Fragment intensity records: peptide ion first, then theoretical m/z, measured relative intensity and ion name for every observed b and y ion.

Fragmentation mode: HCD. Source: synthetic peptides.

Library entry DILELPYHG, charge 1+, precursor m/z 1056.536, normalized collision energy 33
{213.098, 82} = y(2)|{229.118, 20} = b(2)|{342.202, 28} = b(3)|{376.162, 14} = y(3)|{471.245, 38} = b(4)|{473.214, 100} = y(4)|
{584.329, 7} = b(5)|{586.298, 20} = y(5)|{681.382, 3} = b(6)|{715.341, 4} = y(6)|{828.425, 2} = y(7)|{941.509, 2} = y(8)|
{981.504, 3} = b(8)

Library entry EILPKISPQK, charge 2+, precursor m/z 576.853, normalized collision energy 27
{147.113, 11} = y(1)|{243.134, 53} = b(2)|{356.218, 13} = b(3)|{372.224, 9} = y(3)|{399.248, 36} = y(7)²⁺|{455.790, 43} = y(8)²⁺|
{459.256, 9} = y(4)|{512.332, 6} = y(9)²⁺|{572.340, 7} = y(5)|{694.450, 1} = b(6)|{700.435, 5} = y(6)|{781.482, 4} = b(7)|
{797.488, 100} = y(7)|{910.572, 22} = y(8)|{1006.593, 6} = b(9)

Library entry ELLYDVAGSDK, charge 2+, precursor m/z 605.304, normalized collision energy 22
{147.113, 4} = y(1)|{243.134, 55} = b(2)|{262.140, 4} = y(2)|{349.172, 4} = y(3)|{356.218, 21} = b(3)|{406.193, 24} = y(4)|
{427.698, 13} = y(8)²⁺|{477.230, 41} = y(5)|{484.240, 31} = y(9)²⁺|{519.281, 3} = b(4)|{540.782, 3} = y(10)²⁺|{576.299, 26} = y(6)|
{634.308, 3} = b(5)|{691.326, 89} = y(7)|{733.377, 1} = b(6)|{804.414, 1} = b(7)|{854.389, 100} = y(8)|{967.473, 59} = y(9)|
{1080.557, 2} = y(10)

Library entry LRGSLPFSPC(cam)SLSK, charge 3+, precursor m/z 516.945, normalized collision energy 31
{147.113, 6} = y(1)|{234.145, 6} = y(2)|{312.695, 51} = b(6)²⁺|{346.176, 46} = y(6)²⁺|{347.229, 2} = y(3)|{386.229, 3} = b(7)²⁺|
{389.692, 12} = y(7)²⁺|{414.246, 7} = b(4)|{429.745, 8} = b(8)²⁺|{434.261, 10} = y(4)|{511.752, 8} = y(9)²⁺|{527.330, 100} = b(5)|
{594.292, 14} = y(5)|{691.344, 82} = y(6)|{771.451, 29} = b(7)|{778.376, 42} = y(7)|{858.483, 12} = b(8)|{925.445, 12} = y(8)|
{1022.498, 2} = y(9)

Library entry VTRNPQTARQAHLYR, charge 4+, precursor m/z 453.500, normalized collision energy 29
{175.119, 7} = y(1)|{201.123, 2} = b(2)|{294.666, 4} = y(4)²⁺|{338.182, 11} = y(2)|{348.693, 4} = b(6)²⁺|{357.224, 2} = b(3)|
{447.578, 24} = y(11)³⁺|{451.266, 27} = y(3)|{454.245, 24} = b(12)³⁺|{471.267, 22} = b(4)|{472.265, 7} = y(7)²⁺|{507.783, 11} = y(8)²⁺|
{537.626, 20} = y(13)³⁺|{558.307, 53} = y(9)²⁺|{571.308, 100} = y(14)³⁺|{576.815, 2} = b(10)²⁺|{588.325, 2} = y(4)|{612.334, 16} = b(11)²⁺|
{622.336, 7} = y(10)²⁺|{670.863, 4} = y(11)²⁺|{680.863, 7} = b(12)²⁺

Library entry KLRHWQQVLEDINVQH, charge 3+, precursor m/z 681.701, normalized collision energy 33
{156.077, 100} = y(1)|{284.135, 15} = y(2)|{361.216, 7} = b(5)²⁺|{383.204, 9} = y(3)|{398.287, 7} = b(3)|{425.246, 25} = b(6)²⁺|
{489.275, 51} = b(7)²⁺|{497.247, 10} = y(4)|{535.346, 10} = b(4)|{538.809, 32} = b(8)²⁺|{595.351, 13} = b(9)²⁺|{610.331, 7} = y(5)|
{659.873, 7} = b(10)²⁺|{717.386, 28} = b(11)²⁺|{721.426, 8} = b(5)|{725.358, 7} = y(6)|{773.928, 7} = b(12)²⁺|{830.950, 13} = b(13)²⁺|
{849.484, 8} = b(6)|{854.400, 8} = y(7)|{880.484, 3} = b(14)²⁺|{967.484, 6} = y(8)|{977.543, 4} = b(7)|{1066.553, 2} = y(9)|
{1076.611, 3} = b(8)

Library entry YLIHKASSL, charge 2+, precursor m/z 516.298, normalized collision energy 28
{110.071, 5} = imm(H)|{132.102, 8} = y(1)|{219.134, 15} = y(2)|{277.155, 93} = b(2)|{306.166, 3} = y(3)|{321.682, 23} = y(6)²⁺|
{378.224, 89} = y(7)²⁺|{390.239, 5} = b(3)|{407.235, 4} = b(7)²⁺|{434.766, 35} = y(8)²⁺|{450.751, 13} = b(8)²⁺|{505.298, 40} = y(5)|
{527.298, 9} = b(4)|{642.357, 100} = y(6)|{655.393, 5} = b(5)|{726.430, 8} = b(6)|{755.441, 95} = y(7)|{813.462, 8} = b(7)|
{868.525, 9} = y(8)|{900.494, 3} = b(8)

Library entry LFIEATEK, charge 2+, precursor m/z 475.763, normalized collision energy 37
{147.113, 25} = y(1)|{261.160, 52} = b(2)|{276.155, 32} = y(2)|{377.203, 50} = y(3)|{448.240, 66} = y(4)|{577.283, 72} = y(5)|
{690.367, 100} = y(6)|{837.435, 38} = y(7)

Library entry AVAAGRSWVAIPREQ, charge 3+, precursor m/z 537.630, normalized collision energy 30
{147.076, 9} = y(1)|{171.113, 15} = b(2)|{242.150, 4} = b(3)|{265.140, 3} = y(4)²⁺|{400.214, 2} = b(8)²⁺|{449.748, 1} = b(9)²⁺|
{529.273, 29} = y(4)|{613.342, 1} = b(7)|{642.357, 4} = y(5)|{649.852, 8} = y(11)²⁺|{685.370, 19} = y(12)²⁺|{713.394, 12} = y(6)|
{720.889, 100} = y(13)²⁺|{770.423, 2} = y(14)²⁺|{799.421, 7} = b(8)|{812.462, 1} = y(7)|{898.489, 2} = b(9)|{969.526, 6} = b(10)

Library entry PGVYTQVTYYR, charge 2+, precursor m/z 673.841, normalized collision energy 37
{155.081, 100} = b(2)|{175.119, 20} = y(1)|{254.150, 45} = b(3)|{338.182, 6} = y(2)|{417.213, 4} = b(4)|{501.246, 9} = y(3)|
{602.293, 18} = y(4)|{701.362, 21} = y(5)|{745.388, 1} = b(7)|{829.420, 24} = y(6)|{930.468, 50} = y(7)|{1093.531, 57} = y(8)|
{1192.600, 10} = y(9)|{1249.621, 36} = y(10)